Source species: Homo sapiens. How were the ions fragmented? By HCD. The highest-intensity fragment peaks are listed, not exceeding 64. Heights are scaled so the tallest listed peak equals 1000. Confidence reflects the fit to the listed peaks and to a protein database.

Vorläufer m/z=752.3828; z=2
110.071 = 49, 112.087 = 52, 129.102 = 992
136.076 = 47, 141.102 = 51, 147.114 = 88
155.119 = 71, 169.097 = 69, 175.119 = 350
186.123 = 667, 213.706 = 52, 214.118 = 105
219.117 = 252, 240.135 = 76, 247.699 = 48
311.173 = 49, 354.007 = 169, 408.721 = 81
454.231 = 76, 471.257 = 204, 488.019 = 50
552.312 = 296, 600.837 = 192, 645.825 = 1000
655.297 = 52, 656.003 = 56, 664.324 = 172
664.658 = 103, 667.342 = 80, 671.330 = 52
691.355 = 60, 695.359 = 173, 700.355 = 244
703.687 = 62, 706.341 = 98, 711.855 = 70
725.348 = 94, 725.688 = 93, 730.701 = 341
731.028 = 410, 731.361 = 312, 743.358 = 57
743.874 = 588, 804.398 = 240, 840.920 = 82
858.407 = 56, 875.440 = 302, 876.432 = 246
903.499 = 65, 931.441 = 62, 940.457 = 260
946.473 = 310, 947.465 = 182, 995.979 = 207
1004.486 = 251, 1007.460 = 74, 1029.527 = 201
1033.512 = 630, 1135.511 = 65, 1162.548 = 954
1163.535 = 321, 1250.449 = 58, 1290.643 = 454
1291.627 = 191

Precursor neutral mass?
By the relation M = (m/z − 1.00728) × 2, M is 1502.751 Da.

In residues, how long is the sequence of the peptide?
Number of residues: 13.

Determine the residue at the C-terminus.
Arginine, i.e. R.

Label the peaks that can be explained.
- 175.12: y1 +R
- 552.31: y4 +YTL
- 667.34: y5 +D
- 804.40: y6 +H
- 875.44: y7 +A
- 946.47: y8 +A
- 1033.51: y9 +S
- 1162.55: y10 +E
- 1290.64: y11 +K
- 645.83: y11++
- 695.36: y12++ +V
- 214.12: b2 +NV
- 471.26: b4 +KE
- 700.36: b7 +SAA
- 858.41: y7-NH3
- 454.23: b4-NH3
- 186.12: a2
- 743.87: precursor-NH3++
- 110.07: immonium H
- 112.09: immonium R-NH3
- 136.08: immonium Y

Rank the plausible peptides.
NVKESAAHDYTLR
Reliability: 99%

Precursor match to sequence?
The expected m/z is 752.3812, making the error +2.2 ppm.

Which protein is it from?
Tyrosine-protein phosphatase non-receptor type 11 (PTPN11, Q06124), residues 387 to 399.

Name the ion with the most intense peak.
Peak m/z 645.825 -> y11++: the last 11 residues (KESAAHDYTLR), charge 2+.